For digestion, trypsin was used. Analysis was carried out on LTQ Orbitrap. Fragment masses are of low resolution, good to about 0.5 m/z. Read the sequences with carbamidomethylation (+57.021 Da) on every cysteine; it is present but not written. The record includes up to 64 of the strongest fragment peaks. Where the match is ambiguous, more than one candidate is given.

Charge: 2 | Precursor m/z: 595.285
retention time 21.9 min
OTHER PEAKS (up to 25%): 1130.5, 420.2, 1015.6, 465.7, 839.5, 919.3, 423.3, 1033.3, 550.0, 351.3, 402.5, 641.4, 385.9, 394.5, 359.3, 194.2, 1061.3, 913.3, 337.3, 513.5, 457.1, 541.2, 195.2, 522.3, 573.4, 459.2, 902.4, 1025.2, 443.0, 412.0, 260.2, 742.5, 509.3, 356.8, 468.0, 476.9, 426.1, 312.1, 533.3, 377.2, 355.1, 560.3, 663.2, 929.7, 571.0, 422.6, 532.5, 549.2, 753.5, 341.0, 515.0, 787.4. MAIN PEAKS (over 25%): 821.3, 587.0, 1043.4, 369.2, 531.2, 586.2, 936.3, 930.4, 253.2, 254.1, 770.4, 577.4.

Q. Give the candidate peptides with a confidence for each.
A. RPDGTNECIK 99%

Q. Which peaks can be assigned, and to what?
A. 260.2 = y2+ | 420.2 = y3+ | 549.2 = y4+ | 663.2 = y5+ | 821.3 = y7+ | 936.3 = y8+ | 1033.3 = y9+ | 369.2 = b3+ | 426.1 = b4+ | 641.4 = b6+ | 770.4 = b7+ | 385.9 = b7++ | 930.4 = b8+ | 465.7 = b8++ | 1043.4 = b9+ | 531.2 = y4-H2O+ | 919.3 = y8-NH3+ | 351.3 = b3-H2O+ | 913.3 = b8-NH3+ | 902.4 = a8+ | 586.2 = prec-H2O++